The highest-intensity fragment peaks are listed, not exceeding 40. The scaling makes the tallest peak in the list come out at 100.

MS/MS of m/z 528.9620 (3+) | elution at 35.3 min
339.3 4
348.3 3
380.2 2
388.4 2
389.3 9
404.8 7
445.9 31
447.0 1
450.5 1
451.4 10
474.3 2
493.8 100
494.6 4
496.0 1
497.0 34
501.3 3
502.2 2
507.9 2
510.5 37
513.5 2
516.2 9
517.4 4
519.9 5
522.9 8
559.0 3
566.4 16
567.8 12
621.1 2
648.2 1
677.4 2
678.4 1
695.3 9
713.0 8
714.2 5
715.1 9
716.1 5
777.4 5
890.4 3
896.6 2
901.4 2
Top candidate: (tmtpro)-TNQELEDK(tmtpro)
P(correct): 99%
Other contenders: none in contention
Formula: C55[13C]14H115N13[15N]4O24
Error: -0.6 ppm
Intensity explained: 40%
Taxon: Homo sapiens
Peak labels: [(348.3, "y3++"), (389.3, "b4++"), (404.8, "y4++"), (445.9, "b5++"), (451.4, "y1"), (501.3, "b6-H2O++"), (510.5, "b6++"), (559.0, "b7-H2O++"), (566.4, "y2"), (567.8, "b7++"), (695.3, "y3"), (777.4, "b4"), (890.4, "b5")]

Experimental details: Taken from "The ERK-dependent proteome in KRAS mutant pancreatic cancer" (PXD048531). Species: Homo sapiens. Urea lysis, reduction/alkylation, LysC/trypsin digestion, TMTpro 16-plex labelling, high-pH RP fractionation (24 proteome fractions; Fe-NTA then TiO2 phosphoenrichment), nanoLC C18 120 min on Orbitrap Fusion Lumos, SPS-MS3 for proteome, HCD MS2 for phosphoproteome. The sample: material: cultured cells; health: pancreatic ductal adenocarcinoma (KRAS mutant); extract: total peptides (global proteome); multiplexed conditions: SCH772984 1 uM vs vehicle (DMSO), 1 h and 24 h; fraction: 8. The protease used was trypsin. MS/MS on Orbitrap Fusion Lumos, fragmentation by CID. Expect fragment mass errors of up to 0.5 m/z.